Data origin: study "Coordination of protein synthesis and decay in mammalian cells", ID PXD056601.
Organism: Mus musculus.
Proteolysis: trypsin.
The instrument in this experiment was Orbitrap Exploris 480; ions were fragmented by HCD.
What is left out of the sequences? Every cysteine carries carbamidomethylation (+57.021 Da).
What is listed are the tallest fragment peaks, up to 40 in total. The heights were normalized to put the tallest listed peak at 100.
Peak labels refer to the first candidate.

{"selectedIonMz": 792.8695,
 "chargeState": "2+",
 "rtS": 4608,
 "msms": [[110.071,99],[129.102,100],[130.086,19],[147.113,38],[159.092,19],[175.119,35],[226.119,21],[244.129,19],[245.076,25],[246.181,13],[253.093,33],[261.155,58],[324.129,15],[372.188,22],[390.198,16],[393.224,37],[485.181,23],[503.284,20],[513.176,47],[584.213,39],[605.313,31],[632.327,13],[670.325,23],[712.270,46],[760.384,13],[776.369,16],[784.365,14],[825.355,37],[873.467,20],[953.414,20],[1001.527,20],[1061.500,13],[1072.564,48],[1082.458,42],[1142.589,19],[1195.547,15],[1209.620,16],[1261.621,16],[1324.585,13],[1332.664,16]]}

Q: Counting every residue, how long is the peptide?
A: 13 residues long.

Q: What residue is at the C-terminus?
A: K, lysine.

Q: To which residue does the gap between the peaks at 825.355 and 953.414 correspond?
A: A gap of 128.059 fits glutamine (Q), residue mass 128.059.

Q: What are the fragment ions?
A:
- 147.113: y1
- 261.155: y2
- 390.198: y3
- 503.284: y4
- 632.327: y5
- 760.384: y6
- 873.467: y7
- 1001.527: y8
- 1072.564: y9
- 1209.620: y10
- 605.313: y10++
- 245.076: b2
- 513.176: b4
- 584.213: b5
- 712.270: b6
- 825.355: b7
- 953.414: b8
- 1082.458: b9
- 1195.547: b10
- 1324.585: b11
- 129.102: y1-H2O
- 130.086: y1-NH3
- 244.129: y2-NH3
- 372.188: y3-H2O
- 485.181: a4
- 110.071: H immonium

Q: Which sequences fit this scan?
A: DEMHAQLQELENK
Reliability: 0.99

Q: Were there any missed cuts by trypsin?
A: None.

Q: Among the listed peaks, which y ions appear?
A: y1, y2, y3, y4, y5, y6, y7, y8, y9 and y10.

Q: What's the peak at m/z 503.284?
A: The peak at m/z 503.284 comes from y4, that is, the last 4 residues (LENK), charge 1+.